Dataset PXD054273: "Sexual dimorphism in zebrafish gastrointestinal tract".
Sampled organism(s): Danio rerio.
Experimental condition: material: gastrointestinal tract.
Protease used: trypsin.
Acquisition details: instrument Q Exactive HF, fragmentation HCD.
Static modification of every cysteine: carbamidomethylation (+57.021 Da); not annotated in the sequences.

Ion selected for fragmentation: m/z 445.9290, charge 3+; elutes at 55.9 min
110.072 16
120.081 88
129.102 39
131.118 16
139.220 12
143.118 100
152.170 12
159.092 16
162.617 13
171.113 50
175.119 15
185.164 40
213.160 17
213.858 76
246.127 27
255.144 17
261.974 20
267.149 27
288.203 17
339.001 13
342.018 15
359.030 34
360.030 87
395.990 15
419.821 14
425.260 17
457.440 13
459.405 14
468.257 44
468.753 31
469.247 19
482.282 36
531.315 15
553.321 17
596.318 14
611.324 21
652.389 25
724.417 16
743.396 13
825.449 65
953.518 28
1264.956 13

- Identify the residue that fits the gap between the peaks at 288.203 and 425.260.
  That is a gap of 137.057, so it matches histidine (H) (residue mass 137.059).

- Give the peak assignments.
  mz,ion
143.118,a2
825.449,y7
171.113,b2
468.257,y8-18(2+)
482.282,y4
468.753,y8-17(2+)
953.518,y8
611.324,y5
288.203,y2
425.260,y3
724.417,y6
110.072,imm(H)
175.119,y1

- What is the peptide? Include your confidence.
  {"AVVLQTLEGHLR": 0.99}